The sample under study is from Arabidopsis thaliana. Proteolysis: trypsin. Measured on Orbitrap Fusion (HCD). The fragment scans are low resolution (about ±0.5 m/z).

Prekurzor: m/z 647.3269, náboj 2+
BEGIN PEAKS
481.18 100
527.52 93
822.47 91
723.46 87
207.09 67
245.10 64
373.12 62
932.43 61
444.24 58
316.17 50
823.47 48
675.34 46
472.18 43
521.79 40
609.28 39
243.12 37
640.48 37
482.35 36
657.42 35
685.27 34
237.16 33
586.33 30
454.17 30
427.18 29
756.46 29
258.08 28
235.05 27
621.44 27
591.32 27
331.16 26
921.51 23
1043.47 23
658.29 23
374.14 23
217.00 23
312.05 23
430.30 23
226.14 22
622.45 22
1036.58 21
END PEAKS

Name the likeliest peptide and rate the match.
GAEDVVNKPFAF - 99%

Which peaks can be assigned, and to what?
237.16,y2
481.18,y4
609.28,y5
723.46,y6
822.47,y7
921.51,y8
1036.58,y9
258.08,b3
373.12,b4
472.18,b5
685.27,b7
591.32,y5-H2O
454.17,b5-H2O
444.24,a5
374.14,b4 isotope
482.35,y4 isotope
823.47,y7 isotope